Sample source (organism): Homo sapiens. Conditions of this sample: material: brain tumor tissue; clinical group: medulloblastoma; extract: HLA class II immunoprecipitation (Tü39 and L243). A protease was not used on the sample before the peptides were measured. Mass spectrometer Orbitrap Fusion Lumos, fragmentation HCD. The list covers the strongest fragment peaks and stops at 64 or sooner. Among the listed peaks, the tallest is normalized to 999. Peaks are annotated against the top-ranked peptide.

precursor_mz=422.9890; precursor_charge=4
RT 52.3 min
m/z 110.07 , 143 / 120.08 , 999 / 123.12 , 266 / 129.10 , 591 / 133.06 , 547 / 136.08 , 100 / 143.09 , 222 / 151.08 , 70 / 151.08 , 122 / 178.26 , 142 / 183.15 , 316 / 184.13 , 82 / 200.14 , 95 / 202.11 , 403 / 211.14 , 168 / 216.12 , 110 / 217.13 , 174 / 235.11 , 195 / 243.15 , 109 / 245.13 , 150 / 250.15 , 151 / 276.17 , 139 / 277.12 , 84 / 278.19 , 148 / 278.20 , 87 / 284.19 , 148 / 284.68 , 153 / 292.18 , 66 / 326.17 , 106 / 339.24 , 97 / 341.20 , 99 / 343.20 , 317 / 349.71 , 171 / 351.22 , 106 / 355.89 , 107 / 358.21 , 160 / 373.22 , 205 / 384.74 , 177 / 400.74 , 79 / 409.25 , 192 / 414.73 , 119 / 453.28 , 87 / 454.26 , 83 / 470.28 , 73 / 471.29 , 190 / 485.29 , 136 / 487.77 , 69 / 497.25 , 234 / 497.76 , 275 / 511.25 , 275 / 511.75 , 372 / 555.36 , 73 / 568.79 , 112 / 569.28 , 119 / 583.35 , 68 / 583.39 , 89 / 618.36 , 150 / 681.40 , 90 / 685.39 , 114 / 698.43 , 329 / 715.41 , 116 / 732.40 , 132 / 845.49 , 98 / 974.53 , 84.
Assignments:
120.08  immonium F
129.10  b2(2+)
133.06  y1
183.15  internal-PI-28
211.14  internal-PI
217.13  internal-PF-28
245.13  internal-PF
276.17  internal-FK
277.12  internal-FE
326.17  y3-17
339.24  b3-17
341.20  b6-17(2+)
343.20  y3
349.71  b6(2+)
358.21  y6(2+)
373.22  internal-PFK
414.73  b7-17(2+)
453.28  b4-17
454.26  y4-17
470.28  internal-PFKP
471.29  y4
487.77  b8(2+)
583.39  b5
618.36  y5
681.40  b6-17
698.43  b6
715.41  y6
845.49  b7
974.53  b8
Candidate: KKVNIDFEPFKPIN
Assignment confidence: 99%
PTMs: none
Molecular formula: C80H125N19O21
Calculated monoisotopic mass: 1687.9297 Da
Explained intensity: 52%
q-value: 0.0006
Organism: Homo sapiens
Neutral mass: 1687.927 Da
Residues the ladder does not order: V3-I5, P12-I13